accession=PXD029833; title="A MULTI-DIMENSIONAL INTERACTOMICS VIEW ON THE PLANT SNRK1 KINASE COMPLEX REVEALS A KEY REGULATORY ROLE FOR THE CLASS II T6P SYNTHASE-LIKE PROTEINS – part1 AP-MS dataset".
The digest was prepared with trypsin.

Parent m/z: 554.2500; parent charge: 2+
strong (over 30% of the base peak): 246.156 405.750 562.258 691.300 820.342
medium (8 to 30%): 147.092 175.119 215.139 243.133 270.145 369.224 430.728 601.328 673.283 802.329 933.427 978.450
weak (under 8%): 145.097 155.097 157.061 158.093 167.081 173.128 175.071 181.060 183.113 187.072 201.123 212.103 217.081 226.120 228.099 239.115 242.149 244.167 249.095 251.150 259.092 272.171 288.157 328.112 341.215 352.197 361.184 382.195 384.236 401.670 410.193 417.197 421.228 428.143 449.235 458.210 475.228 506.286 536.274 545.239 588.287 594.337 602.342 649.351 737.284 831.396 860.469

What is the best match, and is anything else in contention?
SSLEESNDAR (firm, 99%)

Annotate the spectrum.
* 175.119 = y1
* 246.156 = y2
* 361.184 = y3
* 475.228 = y4
* 562.258 = y5
* 691.300 = y6
* 820.342 = y7
* 933.427 = y8
* 175.071 = b2
* 288.157 = b3
* 417.197 = b4
* 158.093 = y1-17
* 802.329 = y7-18
* 401.670 = y7-18^2+
* 458.210 = y8-18^2+
* 157.061 = b2-18
* 270.145 = b3-18
* 545.239 = precursor-18^2+
* 173.128 = internal SL-28
* 183.113 = internal SL-18
* 187.072 = internal DA
* 201.123 = internal SL
* 215.139 = internal LE-28
* 217.081 = internal ES
* 243.133 = internal LE
* 259.092 = internal EE

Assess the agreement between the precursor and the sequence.
Compared with the calculated m/z (554.2493), the error amounts to +1.3 ppm.

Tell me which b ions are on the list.
b2, b3 and b4.